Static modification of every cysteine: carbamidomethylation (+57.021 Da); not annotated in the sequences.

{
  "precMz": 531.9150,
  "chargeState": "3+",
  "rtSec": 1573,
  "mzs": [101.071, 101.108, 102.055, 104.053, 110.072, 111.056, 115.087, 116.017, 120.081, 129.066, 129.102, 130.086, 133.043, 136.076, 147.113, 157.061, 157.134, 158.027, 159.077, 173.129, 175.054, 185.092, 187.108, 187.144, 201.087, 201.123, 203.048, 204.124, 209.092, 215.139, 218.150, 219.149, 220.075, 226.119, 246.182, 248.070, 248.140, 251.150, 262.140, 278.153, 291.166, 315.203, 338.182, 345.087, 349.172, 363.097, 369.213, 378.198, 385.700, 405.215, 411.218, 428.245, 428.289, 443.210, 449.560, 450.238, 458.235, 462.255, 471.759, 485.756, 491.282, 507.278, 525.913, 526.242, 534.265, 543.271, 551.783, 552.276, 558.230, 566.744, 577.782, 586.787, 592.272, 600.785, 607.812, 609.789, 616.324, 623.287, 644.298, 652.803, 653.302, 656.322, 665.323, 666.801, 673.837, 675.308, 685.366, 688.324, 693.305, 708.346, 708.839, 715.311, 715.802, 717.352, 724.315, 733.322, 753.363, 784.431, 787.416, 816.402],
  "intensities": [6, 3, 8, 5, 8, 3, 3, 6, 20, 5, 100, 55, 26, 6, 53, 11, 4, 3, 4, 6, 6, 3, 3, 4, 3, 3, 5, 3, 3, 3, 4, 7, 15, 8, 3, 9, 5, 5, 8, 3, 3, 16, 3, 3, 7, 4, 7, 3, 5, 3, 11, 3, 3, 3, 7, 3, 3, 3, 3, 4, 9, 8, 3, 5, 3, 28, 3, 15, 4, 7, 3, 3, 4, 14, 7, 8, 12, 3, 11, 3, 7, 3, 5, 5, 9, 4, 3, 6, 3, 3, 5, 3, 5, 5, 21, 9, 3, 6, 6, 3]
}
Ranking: {"CSDGERARAELSDK": 0.99}
Monoisotopic mass: 1592.7213 Da
Precursor error: +1.2 ppm
Share of listed intensity explained: 52%
Bonds covered: 7 of 13
Organism: Mus musculus
Precursor neutral mass: 1592.723 Da
Peak labels: 101.11: immonium K; 102.06: immonium E; 129.10: y1-H2O+; 130.09: y1-NH3+; 133.04: a1+; 147.11: y1+; 220.08: a2+; 248.07: b2+; 262.14: y2+; 345.09: b3-H2O+; 349.17: y3+; 363.10: b3+; 411.22: y11+++; 449.56: y12+++; 462.26: y4+; 525.91: prec-H2O+++; 526.24: prec-NH3+++; 558.23: b10-NH3++; 566.74: b10++; 607.81: y11-NH3++; 616.32: y11++; 623.29: b11++; 665.32: y12-NH3++; 666.80: b12++; 673.84: y12++; 708.35: y13-H2O++; 708.84: y13-NH3++; 715.31: b13-H2O++; 715.80: b13-NH3++; 717.35: y13++; 724.32: b13++
Likely co-fragmented peptide: FKETELPAK (2+), giving 218.15: y2+; 315.20: y3+; 405.22: b3+; 428.29: y4+; 787.42: y7+

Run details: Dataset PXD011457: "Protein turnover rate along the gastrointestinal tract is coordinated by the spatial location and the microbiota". Sampled organism(s): Mus musculus. Sample details: fraction: SAX fraction pH 11. Peptides were produced with trypsin as the protease. Peptide fragmentation: HCD.